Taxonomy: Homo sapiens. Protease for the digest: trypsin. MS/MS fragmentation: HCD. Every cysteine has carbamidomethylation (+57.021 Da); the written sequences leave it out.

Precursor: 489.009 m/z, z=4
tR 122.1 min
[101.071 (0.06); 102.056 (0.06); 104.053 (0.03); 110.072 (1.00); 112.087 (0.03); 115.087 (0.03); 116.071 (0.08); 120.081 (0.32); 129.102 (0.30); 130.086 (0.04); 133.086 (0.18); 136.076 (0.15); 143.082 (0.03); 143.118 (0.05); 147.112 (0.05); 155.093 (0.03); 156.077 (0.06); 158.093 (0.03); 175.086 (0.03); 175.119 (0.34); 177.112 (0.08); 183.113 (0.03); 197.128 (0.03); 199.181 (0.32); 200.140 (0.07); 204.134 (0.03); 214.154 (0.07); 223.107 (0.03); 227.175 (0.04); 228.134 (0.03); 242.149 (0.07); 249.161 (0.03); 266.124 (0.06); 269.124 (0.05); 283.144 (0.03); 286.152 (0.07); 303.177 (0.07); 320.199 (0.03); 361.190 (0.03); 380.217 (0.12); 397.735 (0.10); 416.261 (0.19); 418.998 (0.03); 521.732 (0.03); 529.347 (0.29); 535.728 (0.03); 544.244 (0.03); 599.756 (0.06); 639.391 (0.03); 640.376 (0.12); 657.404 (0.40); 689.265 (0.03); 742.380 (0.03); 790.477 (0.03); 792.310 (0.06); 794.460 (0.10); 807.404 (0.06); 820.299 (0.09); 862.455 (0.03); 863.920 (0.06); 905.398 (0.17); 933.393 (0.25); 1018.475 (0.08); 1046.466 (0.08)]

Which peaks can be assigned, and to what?
y1 +R at 175.12, y2 +Q at 303.18, y3 +I at 416.26, y4 +I at 529.35, y5 +Q at 657.40, y6 +H at 794.46, y6++ at 397.74, y11++ at 742.38, y13++ +NE at 863.92, b2 +LL at 227.18, b8 at 1046.47, y1-NH3 at 158.09, y2-NH3 at 286.15, y5-NH3 at 640.38, a2 at 199.18, a8 at 1018.48, int. LN-CO at 200.14, int. QI-CO at 214.15, int. LN at 228.13, int. QI at 242.15, int. HQ at 266.12, immonium Q at 101.07, immonium E at 102.06, immonium M at 104.05, immonium H at 110.07, immonium R-NH3 at 112.09

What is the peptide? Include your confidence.
* LLNECREMLHQIIQR [99%]

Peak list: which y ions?
y1, y2, y3, y4, y5, y6, y11 and y13.

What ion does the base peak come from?
That peak, m/z 110.072, is immonium H: the immonium ion of histidine.